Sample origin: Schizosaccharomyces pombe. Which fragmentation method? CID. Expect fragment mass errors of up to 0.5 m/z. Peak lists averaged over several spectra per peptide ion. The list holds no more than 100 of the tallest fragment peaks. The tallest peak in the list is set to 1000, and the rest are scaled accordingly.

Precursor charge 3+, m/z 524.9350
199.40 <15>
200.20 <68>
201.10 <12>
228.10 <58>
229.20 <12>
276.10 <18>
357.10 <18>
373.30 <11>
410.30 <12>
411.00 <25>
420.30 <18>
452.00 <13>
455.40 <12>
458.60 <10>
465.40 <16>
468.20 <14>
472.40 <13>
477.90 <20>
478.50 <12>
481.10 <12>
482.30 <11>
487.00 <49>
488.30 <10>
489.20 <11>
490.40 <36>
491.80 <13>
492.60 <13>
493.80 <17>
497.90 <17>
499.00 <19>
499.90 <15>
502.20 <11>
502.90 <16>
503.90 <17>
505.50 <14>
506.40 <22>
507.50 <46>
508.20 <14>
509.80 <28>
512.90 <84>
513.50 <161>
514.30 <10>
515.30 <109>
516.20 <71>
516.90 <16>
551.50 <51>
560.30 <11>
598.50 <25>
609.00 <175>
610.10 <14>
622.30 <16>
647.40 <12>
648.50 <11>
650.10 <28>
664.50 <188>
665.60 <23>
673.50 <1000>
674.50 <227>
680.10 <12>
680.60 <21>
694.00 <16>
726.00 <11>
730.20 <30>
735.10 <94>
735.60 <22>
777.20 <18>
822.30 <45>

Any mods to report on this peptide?
No modification to report.

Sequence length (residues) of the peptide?
Its length is 13 residues.

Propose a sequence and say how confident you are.
NLEDFDQIPKPEK
Estimated probability: 99%

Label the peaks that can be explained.
y5 at 598.50, y8 2+ at 477.90, y9 2+ at 551.50, y10 2+ at 609.00, y11 2+ at 673.50, y12 2+ at 730.20, b2 at 228.10, y11-H2O 2+ at 664.50, a2 at 200.20

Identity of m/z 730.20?
Peak m/z 730.20 -> y12 2+: the last 12 residues (LEDFDQIPKPEK), charge 2+.

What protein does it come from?
Pre-mRNA-splicing factor sap61 (sap61, O59706), residues 163 to 175.